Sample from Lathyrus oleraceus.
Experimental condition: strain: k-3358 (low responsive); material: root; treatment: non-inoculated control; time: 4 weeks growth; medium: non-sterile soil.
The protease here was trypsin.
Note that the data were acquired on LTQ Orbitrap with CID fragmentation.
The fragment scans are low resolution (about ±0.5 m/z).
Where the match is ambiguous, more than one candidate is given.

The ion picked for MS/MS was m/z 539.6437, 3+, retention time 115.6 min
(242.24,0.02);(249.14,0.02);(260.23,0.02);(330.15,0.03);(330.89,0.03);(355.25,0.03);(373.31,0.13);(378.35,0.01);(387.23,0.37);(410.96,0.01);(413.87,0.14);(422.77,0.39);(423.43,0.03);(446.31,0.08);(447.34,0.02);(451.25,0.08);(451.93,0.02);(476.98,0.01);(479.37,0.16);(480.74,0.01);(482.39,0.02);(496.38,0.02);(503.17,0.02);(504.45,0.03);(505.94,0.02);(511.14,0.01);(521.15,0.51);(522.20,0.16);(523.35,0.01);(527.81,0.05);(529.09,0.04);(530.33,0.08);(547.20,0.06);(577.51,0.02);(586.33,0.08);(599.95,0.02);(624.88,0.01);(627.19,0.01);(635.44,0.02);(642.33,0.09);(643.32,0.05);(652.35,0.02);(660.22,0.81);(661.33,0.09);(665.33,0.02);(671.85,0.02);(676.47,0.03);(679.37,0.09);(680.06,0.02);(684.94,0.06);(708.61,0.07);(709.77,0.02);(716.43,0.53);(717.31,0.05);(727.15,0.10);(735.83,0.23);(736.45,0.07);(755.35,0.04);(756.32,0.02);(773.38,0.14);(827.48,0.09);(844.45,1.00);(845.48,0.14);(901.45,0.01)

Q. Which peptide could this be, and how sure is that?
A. FTVAQLIQGNVWLK - 99%

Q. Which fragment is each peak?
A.
y7+	844.45
b6+	660.22
y6+	716.43
y7++	422.77
b7++	387.23
b13++ or y13++	735.83
y8++	479.37
y7+ iso1	845.48
b7+	773.38
b6-H2O+ or y5-NH3+	642.33
b6+ iso1	661.33
b12++	679.37
b8++	451.25
b11++	586.33
y3+	446.31
b5-NH3+	530.33
y12++	684.94
b5+	547.20
y6+ iso1	717.31
y11++	635.44
y3+ iso1	447.34